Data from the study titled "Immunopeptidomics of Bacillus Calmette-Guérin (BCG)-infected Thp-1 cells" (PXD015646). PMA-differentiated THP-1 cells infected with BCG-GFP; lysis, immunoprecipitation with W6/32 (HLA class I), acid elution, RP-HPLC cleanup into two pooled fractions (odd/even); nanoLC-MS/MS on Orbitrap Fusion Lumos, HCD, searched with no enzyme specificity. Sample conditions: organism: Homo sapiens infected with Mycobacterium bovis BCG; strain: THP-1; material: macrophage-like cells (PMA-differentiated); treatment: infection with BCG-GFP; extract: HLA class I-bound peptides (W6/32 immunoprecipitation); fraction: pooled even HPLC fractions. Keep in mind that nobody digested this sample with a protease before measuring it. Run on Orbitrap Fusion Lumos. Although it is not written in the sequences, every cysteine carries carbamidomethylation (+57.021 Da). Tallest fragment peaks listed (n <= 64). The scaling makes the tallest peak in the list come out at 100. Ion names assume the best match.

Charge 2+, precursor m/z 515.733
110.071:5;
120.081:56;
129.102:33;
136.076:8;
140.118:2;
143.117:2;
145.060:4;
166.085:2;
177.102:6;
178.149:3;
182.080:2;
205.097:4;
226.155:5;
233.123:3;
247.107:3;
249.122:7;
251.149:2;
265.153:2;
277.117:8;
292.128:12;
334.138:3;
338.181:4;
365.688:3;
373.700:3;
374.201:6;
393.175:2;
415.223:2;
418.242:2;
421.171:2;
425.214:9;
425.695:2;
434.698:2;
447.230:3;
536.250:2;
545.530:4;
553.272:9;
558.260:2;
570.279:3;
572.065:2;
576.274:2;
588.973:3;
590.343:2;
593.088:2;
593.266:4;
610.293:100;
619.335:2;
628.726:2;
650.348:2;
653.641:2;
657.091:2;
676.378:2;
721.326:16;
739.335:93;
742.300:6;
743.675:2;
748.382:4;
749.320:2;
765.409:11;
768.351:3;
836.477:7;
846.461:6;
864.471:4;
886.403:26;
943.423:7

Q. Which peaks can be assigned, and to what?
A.
120.081	immonium F
136.076	immonium Y
145.060	b2
177.102	int. GF-CO
182.080	y1
205.097	int. GF
249.122	int. FE-CO
277.117	int. FE
292.128	b3
334.138	int. GFE
338.181	y2
393.175	a4
421.171	b4
425.214	y3
434.698	y7-H2O²⁺
536.250	y4-NH3
553.272	y4
593.266	y5-NH3
610.293	y5
721.326	y6-H2O
739.335	y6
886.403	y7
943.423	y8

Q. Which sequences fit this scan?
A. SGFEGQSRY, near certain, 99%

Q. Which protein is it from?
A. Histone-lysine N-methyltransferase KMT5B (KMT5B, Q4FZB7, Homo sapiens), residues 58 to 66.

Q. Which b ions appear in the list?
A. b2, b3 and b4.

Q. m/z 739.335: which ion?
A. mz=739.335; ion=y6; description=the last 6 residues (EGQSRY), charge 1+

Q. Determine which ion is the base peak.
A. The m/z 610.293 peak is y5, meaning the last 5 residues (GQSRY), charge 1+.